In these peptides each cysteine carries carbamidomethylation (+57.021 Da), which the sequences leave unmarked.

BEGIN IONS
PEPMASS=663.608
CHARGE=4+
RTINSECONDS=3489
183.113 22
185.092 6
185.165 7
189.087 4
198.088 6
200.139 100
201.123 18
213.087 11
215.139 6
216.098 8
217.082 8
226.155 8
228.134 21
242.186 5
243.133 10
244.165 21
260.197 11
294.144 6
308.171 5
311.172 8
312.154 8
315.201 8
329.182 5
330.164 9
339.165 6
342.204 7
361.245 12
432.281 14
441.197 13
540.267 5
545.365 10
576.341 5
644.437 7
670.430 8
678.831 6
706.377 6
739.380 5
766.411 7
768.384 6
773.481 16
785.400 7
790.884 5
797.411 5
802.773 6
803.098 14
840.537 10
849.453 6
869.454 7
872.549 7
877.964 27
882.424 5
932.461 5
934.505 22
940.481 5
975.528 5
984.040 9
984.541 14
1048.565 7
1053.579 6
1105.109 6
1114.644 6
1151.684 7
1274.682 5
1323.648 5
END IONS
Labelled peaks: 183.113 (int SL-H2O), 198.088 (int QS-H2O), 200.139 (a2), 201.123 (int SL), 215.139 (int TL), 216.098 (int QS), 228.134 (b2), 242.186 (y2-H2O), 243.133 (int LE), 260.197 (y2), 311.172 (int IQS-H2O), 312.154 (int SLE-H2O), 329.182 (int IQS), 330.164 (int SLE), 339.165 (b3-NH3), 342.204 (int LEV), 361.245 (y3), 432.281 (y4), 545.365 (y5), 644.437 (y6), 706.377 (y12++), 766.411 (b7-H2O), 773.481 (y7), 785.400 (y14++), 849.453 (y15++), 869.454 (y16-NH3++), 872.549 (y8), 877.964 (y16++), 934.505 (y17++), 975.528 (y18-NH3++), 984.040 (y18++), 984.541 (y18++ iso1), 1048.565 (y19++), 1105.109 (y20++), 1114.644 (y10), 1274.682 (y11)
Candidate sequences:
1. NIQSLEVIGKGTHCNQVEVIATLK (0.99)
Elemental formula: C114H195N33O37S
Share of listed intensity explained: 68%
Backbone bonds with an ion: 18 of 23
Protein match: Platelet basic protein (PPBP, P02775)
Taxon: Homo sapiens

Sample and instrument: Sample from Homo sapiens. Sample conditions: clinical group: rheumatoid arthritis; material: CD14+ monocytes; method: LC-MS/MS Q Exactive. Proteins were proteolysed with trypsin. Fragmentation method: HCD.